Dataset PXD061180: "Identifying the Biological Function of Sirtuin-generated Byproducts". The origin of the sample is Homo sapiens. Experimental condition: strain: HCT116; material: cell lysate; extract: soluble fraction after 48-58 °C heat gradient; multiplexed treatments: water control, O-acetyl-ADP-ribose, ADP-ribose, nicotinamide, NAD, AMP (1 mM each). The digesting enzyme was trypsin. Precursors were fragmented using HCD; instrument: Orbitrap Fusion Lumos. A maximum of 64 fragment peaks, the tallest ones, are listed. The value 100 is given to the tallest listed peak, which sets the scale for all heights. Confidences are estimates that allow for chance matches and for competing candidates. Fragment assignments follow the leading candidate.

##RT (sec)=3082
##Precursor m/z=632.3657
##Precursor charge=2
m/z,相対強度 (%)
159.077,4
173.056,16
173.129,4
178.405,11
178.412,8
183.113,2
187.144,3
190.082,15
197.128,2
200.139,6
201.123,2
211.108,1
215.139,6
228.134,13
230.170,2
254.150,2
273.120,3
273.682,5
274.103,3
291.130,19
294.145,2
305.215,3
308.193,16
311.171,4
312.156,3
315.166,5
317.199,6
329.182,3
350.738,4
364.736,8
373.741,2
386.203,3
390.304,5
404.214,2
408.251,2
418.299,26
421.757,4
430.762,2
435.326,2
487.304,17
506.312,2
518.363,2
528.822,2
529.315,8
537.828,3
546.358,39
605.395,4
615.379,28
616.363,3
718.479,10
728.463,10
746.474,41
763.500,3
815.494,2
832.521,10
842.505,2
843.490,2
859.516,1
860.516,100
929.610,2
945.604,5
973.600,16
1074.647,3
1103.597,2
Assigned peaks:
ion	m/z
y2	190.082
y3	291.130
y4	404.214
b1	418.299
b2	546.358
b4	746.474
b5	860.516
b6	973.600
b7	1074.647
y2-17	173.056
y3-18	273.120
y3-17	274.103
y4-18	386.203
b3-18	615.379
b3-17	616.363
b4-18	728.463
b5-18	842.505
b5-17	843.490
a1	390.304
a2	518.363
a3	605.395
a4	718.479
a5	832.521
a6	945.604
int(TG)	159.077
int(SL-28)	173.129
int(SL-18)	183.113
int(LT-28)	187.144
int(LT-18)	197.128
int(LN-28)	200.139
int(SL)	201.123
int(LT)	215.139
int(LN)	228.134
int(QSL-18)	311.171
int(SLN)	315.166
int(QSL)	329.182
intact tag	305.215
Proposed sequence: (tmtpro)-LQSLNLTGN
Reliability: 0.99
Formula: C48[13C]7H95N13[15N]2O18
Monoisotopic mass: 1262.7155 Da
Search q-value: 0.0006
Organism: Homo sapiens
Neutral mass: 1262.717 Da
Cleavage: one end was not made by the enzyme
Order not fixed by the main ion series: S3-L4, G8-N9